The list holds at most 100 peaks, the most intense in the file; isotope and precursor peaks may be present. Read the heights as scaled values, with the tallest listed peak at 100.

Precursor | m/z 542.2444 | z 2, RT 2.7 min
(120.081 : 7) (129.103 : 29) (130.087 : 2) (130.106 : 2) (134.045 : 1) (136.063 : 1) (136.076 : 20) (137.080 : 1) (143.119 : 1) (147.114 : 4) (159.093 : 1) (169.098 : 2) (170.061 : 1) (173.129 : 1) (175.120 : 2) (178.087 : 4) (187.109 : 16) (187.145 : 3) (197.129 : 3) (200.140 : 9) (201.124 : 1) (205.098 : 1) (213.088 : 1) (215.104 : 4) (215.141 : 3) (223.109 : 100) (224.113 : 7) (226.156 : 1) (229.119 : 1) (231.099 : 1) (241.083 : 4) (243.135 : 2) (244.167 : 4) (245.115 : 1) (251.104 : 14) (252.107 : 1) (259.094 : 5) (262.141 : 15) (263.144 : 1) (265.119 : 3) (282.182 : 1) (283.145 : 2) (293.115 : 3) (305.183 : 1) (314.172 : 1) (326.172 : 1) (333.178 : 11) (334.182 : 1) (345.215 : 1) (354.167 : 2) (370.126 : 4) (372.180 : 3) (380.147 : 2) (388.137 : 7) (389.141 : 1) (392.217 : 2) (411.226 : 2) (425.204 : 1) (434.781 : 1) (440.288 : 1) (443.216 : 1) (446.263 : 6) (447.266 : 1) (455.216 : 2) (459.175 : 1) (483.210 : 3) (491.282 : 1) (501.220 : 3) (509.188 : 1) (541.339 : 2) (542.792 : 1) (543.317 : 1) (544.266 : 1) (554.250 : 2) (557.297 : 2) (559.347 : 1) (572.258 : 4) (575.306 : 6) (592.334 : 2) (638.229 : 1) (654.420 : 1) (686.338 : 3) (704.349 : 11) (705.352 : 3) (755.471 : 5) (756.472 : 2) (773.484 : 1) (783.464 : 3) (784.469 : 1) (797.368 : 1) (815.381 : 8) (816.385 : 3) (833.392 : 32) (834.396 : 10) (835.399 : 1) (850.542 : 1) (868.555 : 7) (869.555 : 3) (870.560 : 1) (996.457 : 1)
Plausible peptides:
- SYEEELAKD - very strong, 99%
Chemical formula: C46H70N10O20
Calculated monoisotopic mass: 1082.4768 Da
Cleavages seen: 8 of 8
From protein: Maltose/maltodextrin-binding periplasmic protein (malE, P0AEX9)
Location: 332-340
Observed mass: 1082.474 Da
Explained peaks: 134.045 (y1+); 136.076 (imm. Y); 137.080 (imm. Y iso1); 200.140 (internal AK); 215.141 (internal EL-CO); 223.109 (a2+); 224.113 (a2+ iso1); 231.099 (internal EE-CO); 241.083 (internal EE-H2O); 243.135 (internal EL); 245.115 (y2-NH3+); 251.104 (b2+); 252.107 (b2+ iso1); 259.094 (internal EE); 262.141 (y2+); 263.144 (y2+ iso1); 265.119 (internal YE-CO); 293.115 (internal YE); 314.172 (internal ELA); 333.178 (y3+); 334.182 (y3+ iso1); 354.167 (internal EEL-H2O); 370.126 (internal EEE-H2O); 372.180 (internal EEL); 380.147 (b3+); 388.137 (internal EEE); 389.141 (internal EEE iso1); 443.216 (internal EELA); 446.263 (y4+); 447.266 (y4+ iso1); 501.220 (internal EEEL); 509.188 (b4+); 557.297 (y5-H2O+); 575.306 (y5+); 638.229 (b5+); 686.338 (y6-H2O+); 704.349 (y6+); 705.352 (y6+ iso1); 815.381 (y7-H2O+); 816.385 (y7-H2O+ iso1); 833.392 (y7+); 834.396 (y7+ iso1); 835.399 (y7+ iso2); 996.457 (y8+)

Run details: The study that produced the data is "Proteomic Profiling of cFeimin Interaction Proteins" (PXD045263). The sample was obtained from Homo sapiens. The study searches for proteins that bind cFeimin in human skeletal muscle cells. Flag-tagged cFeimin was overexpressed by adenoviral infection in HSkMC cells, pulled down with anti-Flag beads after 48 h of differentiation, and two SDS-PAGE gel regions were analysed by mass spectrometry. The sample: strain: HSkMC; material: skeletal muscle cells; genotype: overexpression of Flag-tagged cFeimin; treatment: adenoviral infection; bait Flag-cFeimin; time: 48 h differentiation; extract: anti-Flag (DYKDDDK) agarose pull-down; fraction: gel region 50-75 kDa. The protein sample was treated with trypsin for digestion. The spectra come from Orbitrap Fusion, and fragmentation was by HCD.